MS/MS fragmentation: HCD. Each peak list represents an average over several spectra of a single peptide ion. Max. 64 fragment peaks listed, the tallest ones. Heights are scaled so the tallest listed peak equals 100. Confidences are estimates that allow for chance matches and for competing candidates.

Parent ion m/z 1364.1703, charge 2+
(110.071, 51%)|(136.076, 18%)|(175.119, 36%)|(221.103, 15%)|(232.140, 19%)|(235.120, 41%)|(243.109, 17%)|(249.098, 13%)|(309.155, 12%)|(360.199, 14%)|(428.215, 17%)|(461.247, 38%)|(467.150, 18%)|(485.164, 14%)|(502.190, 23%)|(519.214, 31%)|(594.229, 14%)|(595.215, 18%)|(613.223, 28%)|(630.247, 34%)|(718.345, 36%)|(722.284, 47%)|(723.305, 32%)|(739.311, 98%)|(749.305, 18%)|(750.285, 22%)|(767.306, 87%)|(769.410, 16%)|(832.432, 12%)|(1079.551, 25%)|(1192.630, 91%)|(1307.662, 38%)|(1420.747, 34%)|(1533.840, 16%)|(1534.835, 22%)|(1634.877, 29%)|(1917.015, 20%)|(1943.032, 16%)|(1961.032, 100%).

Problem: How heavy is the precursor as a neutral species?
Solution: 2726.326 Da, obtained as 2 × (m/z − 1.00728).

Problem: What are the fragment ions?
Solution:
| m/z | ion |
|---|---|
| 175.119 | y1 +R |
| 232.140 | y2 +G |
| 360.199 | y3 +Q |
| 461.247 | y4 +T |
| 718.345 | y6 +QE |
| 1079.551 | y9 +FTI |
| 1192.630 | y10 +L |
| 1307.662 | y11 +D |
| 1420.747 | y12 +L |
| 1533.840 | y13 +L |
| 1634.877 | y14 +T |
| 1961.032 | y17 +PTQ |
| 502.190 | b6 |
| 630.247 | b7 +Q |
| 767.306 | b8 +H |
| 1943.032 | y17-H2O |
| 485.164 | b6-NH3 |
| 613.223 | b7-NH3 |
| 750.285 | b8-NH3 |
| 739.311 | a8 |
| 235.120 | internal-HP |
| 243.109 | internal-NQ |
| 428.215 | internal-PTQT |
| 110.071 | immonium H |
| 1534.835 | y13 13C |

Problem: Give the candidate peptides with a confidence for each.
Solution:
1. AGDGSNQHPTQTLLDLFTIQETQGR: 99%

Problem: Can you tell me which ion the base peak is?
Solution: m/z 1961.032: y17, the last 17 residues (PTQTLLDLFTIQETQGR), charge 1+.

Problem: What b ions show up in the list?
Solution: b6, b7 and b8.